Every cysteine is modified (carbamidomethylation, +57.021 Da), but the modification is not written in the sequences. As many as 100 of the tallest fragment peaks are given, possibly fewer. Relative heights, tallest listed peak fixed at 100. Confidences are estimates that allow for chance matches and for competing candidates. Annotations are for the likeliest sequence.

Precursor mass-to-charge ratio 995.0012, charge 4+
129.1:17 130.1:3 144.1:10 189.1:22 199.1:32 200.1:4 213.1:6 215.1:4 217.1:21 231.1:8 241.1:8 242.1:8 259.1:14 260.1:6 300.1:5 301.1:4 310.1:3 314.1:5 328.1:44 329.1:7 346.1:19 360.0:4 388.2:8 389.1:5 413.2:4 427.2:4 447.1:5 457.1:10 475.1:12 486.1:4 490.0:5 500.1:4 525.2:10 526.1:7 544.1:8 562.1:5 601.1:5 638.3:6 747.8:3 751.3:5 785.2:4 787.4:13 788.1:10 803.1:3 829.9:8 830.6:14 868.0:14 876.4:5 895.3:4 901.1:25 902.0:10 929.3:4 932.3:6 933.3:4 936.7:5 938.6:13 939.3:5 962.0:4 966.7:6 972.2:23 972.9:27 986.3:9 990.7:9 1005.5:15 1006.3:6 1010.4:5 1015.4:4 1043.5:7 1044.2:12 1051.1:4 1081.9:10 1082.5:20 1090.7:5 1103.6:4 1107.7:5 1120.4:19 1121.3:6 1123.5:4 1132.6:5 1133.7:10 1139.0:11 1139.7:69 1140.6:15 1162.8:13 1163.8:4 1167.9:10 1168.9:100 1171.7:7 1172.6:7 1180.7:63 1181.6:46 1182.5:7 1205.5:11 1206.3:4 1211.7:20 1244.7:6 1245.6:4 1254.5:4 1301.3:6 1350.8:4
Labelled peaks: y4+ 388.2; y5+ +H 525.2; y6+ +L 638.3; y19++ 1103.6; y21++ +PG 1180.7; y21+++ 787.4; y22++ +K 1244.7; y23++ +L 1301.3; y23+++ 868.0; y24++ +V 1350.8; y24+++ 901.1; y25+++ +I 938.6; y26+++ +T 972.2; y27+++ +V 1005.5; y30+++ +DDD 1120.4; y31+++ +G 1139.7; y33+++ +ES 1211.7; b2+ +DT 217.1; b3+ +E 346.1; b4+ +E 475.1; b5+ +S 562.1; y1-H2O+ 129.1; y2-H2O+ 242.1; b2-H2O+ 199.1; b3-H2O+ 328.1; b4-H2O+ 457.1; a2+ 189.1
Candidates: {"DTEESGDDDVTIVLKPGPQTEQQKENLCVLLHGALK": "99%"}
PTMs: only the fixed ones | Elemental formula: C169H278N46O62S | Precursor mass error: +0.5 ppm | Bonds covered: 16 of 35 | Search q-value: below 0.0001 | Source protein: Integrator complex subunit 14 (IntS14, Q9VPY0) | Taxon: Drosophila melanogaster | Observed mass: 3975.976 Da | Order taken from the database: D1-T2, P16-G17, P18-L30, G33-K36

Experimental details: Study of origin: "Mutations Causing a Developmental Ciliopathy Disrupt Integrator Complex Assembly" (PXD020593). Species listed for the study: Drosophila melanogaster and Homo sapiens. The sample: strain: S2. Digest: trypsin. Mass spectrometer used: Orbitrap Fusion. Fragment m/z values are accurate only to about 0.5.